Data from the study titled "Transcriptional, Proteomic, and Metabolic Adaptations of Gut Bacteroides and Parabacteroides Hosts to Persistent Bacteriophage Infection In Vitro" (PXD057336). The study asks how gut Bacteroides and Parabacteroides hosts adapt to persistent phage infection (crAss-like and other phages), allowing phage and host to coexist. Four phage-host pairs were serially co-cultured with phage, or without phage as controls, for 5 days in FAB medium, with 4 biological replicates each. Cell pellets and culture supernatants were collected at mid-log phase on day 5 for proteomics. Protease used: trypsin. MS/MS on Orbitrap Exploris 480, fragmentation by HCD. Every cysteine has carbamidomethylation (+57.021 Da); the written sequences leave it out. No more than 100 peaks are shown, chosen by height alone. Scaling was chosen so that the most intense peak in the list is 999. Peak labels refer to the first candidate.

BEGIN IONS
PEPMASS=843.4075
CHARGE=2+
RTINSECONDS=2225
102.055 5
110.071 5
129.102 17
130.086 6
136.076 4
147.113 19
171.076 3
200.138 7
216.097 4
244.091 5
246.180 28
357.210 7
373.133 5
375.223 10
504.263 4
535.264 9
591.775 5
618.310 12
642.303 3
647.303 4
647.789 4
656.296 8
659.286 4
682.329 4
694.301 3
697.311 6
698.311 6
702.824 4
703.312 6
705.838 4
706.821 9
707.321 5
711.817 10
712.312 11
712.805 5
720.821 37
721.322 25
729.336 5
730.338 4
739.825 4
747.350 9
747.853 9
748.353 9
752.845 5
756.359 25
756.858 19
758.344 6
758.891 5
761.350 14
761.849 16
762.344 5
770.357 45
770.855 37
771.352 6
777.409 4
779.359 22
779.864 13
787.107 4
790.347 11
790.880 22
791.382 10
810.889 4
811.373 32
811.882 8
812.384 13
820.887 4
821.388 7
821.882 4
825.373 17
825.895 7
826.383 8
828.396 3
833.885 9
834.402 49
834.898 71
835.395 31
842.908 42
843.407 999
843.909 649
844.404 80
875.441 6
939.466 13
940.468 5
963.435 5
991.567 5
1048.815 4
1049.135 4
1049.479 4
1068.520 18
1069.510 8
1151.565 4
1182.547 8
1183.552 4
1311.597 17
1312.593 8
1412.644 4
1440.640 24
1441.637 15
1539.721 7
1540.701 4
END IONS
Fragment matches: 147.113 = y1 +K, 246.180 = y2 +V, 375.223 = y3 +E, 504.263 = y4 +E, 618.310 = y5 +N, 747.350 = y6 +E, 875.441 = y7 +K, 1151.565 = y9 +FE, 216.097 = b3 +GGT, 535.264 = b5 +YR, 682.329 = b6 +F, 811.373 = b7 +E, 939.466 = b8 +K, 1068.520 = b9 +E, 1182.547 = b10 +N, 591.775 = b10 2+, 1311.597 = b11 +E, 656.296 = b11 2+, 1440.640 = b12 +E, 720.821 = b12 2+, 1539.721 = b13 +V, 770.357 = b13 2+, 129.102 = y1-H2O, 130.086 = y1-NH3, 357.210 = y3-H2O, 729.336 = y6-H2O, 647.303 = b11-H2O 2+, 647.789 = b11-NH3 2+, 711.817 = b12-H2O 2+, 712.312 = b12-NH3 2+, 761.350 = b13-H2O 2+, 761.849 = b13-NH3 2+, 1412.644 = a12, 834.402 = precursor-H2O 2+, 834.898 = precursor-NH3 2+, 843.407 = precursor 2+, 244.091 = internal EN, 373.133 = internal ENE, 102.055 = Imm-E, 136.076 = Imm-Y, 721.322 = b12 2+ M+1, 730.338 = y6-H2O M+1, 762.344 = b13-NH3 2+ M+1, 770.855 = b13 2+ M+1, 771.352 = b13 2+ M+2, 835.395 = precursor-NH3 2+ M+1, 843.909 = precursor 2+ M+1, 844.404 = precursor 2+ M+2, 940.468 = b8 M+1, 1183.552 = b10 M+1, 1312.593 = b11 M+1, 1441.637 = b12 M+1
Candidates, best first:
* GGTYRFEKENEEVK, probability 99%
Bond coverage: 10 of 13; Stretches of unproven order: G1-T3, Y4-R5